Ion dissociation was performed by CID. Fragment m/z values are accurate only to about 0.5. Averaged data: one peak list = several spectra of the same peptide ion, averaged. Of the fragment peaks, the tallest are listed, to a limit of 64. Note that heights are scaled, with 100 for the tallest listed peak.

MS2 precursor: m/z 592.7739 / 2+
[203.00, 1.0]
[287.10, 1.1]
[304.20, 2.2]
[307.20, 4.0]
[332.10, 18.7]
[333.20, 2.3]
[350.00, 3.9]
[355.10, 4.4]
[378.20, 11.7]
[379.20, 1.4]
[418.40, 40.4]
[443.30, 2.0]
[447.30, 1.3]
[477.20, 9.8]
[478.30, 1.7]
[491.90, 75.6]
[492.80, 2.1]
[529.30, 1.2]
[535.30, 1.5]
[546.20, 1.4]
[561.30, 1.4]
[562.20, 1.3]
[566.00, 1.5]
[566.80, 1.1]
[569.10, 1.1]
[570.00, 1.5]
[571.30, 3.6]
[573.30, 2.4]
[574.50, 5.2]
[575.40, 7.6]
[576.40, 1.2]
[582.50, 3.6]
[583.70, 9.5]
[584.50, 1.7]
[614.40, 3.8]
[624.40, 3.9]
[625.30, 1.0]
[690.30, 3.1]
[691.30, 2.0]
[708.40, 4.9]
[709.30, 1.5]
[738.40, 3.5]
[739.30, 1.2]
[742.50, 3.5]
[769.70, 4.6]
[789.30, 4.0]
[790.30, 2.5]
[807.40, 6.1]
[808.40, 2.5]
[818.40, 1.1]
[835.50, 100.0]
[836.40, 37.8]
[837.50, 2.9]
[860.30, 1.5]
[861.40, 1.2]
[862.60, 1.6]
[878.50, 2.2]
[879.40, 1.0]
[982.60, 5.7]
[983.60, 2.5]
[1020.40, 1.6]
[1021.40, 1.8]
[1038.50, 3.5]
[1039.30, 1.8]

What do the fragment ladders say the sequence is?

Given a precursor m/z of 592.7739 and a charge of 2+, the neutral mass equals 1183.533 Da.

y ladder, read from the C-terminal end, beginning with water plus a proton (19.018):
y? 307.20: +288.18 = an unresolved gap
y? 378.20: +71.00 = A
y? 477.20: +99.00 = V
y? 624.40: +147.20 = F
y? 738.40: +114.00 = N
y? 835.50: +97.10 = P
y? 982.60: +147.10 = F
Step from the last y ion to MH+: 201.94 = possibly A + M, or C + V, or D + S, or T + T

The b-ion series, read from the N-terminus, with a start of 1.007 (one proton):
b? 561.30: +560.29 = an unresolved gap
b? 708.40: +147.10 = F
b? 807.40: +99.00 = V
b? 878.50: +71.10 = A
b? 1038.50: +160.00 = possibly C + G
(MH+ - H2O) less the final b ion: 128.03 = K/Q

The steps fix (201.94 Da)FPNFVA(160.00 Da)(K/Q), where a mass stands for residues that they leave open.

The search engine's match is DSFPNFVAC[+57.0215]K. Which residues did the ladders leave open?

The gap of 201.94 is DS, calculated 202.059.
The gap of 160.00 is C[+57.0215], calculated 160.031.
Its calculated mass is 1183.533 Da, and the precursor gives 1183.533.

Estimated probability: 0.99
Assigned peaks: y7 = 835.50, y8^2 = 491.90, y7^2 = 418.40, y7 isotope = 836.40, b3-H2O = 332.10, y3 = 378.20, y4 = 477.20, precursor-H2O^2 = 583.70, b7 = 807.40, y8 = 982.60, b6 = 708.40, y2 = 307.20, y5 = 624.40, b9 = 1038.50, y6 = 738.40, b6-H2O = 690.30, b7 isotope = 808.40, y8 isotope = 983.60, b8 = 878.50, b9 isotope = 1039.30, y4 isotope = 478.30, b6 isotope = 709.30, b5 = 561.30, y3 isotope = 379.20, y6 isotope = 739.30, b8 isotope = 879.40, y5 isotope = 625.30